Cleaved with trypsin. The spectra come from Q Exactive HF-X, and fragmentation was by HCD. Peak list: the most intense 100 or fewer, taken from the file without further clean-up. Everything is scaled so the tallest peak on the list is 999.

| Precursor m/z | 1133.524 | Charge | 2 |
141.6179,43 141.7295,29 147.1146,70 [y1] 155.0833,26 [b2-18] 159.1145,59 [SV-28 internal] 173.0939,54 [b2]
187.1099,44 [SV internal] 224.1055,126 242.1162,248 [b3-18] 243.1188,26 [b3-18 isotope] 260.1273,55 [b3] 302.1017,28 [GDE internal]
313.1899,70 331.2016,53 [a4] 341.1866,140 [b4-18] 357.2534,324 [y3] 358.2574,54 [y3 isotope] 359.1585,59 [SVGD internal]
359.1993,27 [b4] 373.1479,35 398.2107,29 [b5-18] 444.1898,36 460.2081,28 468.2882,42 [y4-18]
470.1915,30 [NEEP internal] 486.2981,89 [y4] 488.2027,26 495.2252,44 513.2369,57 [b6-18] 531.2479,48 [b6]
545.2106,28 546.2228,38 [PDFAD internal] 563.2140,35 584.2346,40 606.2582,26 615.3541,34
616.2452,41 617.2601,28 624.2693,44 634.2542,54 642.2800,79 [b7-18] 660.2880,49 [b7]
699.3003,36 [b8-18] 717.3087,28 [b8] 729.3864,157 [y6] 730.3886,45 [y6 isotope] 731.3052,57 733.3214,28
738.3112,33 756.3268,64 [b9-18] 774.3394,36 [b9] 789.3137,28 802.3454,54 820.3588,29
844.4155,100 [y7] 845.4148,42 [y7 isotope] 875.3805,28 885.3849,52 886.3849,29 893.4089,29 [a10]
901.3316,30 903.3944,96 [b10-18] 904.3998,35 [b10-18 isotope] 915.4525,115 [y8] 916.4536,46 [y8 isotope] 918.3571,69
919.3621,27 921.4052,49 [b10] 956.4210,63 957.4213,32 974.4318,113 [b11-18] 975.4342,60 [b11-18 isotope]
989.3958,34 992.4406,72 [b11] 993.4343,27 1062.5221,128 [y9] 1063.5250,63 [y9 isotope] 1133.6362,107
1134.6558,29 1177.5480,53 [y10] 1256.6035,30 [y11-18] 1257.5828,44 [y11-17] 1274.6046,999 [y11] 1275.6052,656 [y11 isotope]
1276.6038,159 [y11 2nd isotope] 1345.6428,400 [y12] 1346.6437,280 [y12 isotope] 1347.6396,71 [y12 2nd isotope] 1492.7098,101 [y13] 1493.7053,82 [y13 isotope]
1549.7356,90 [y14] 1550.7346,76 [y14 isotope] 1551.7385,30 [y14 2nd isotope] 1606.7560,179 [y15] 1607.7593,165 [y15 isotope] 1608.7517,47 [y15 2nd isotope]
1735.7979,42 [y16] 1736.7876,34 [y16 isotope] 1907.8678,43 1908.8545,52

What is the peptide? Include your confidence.
ATSVGDEGGFAPDFADNEEPLK
Match confidence: very strong, 99%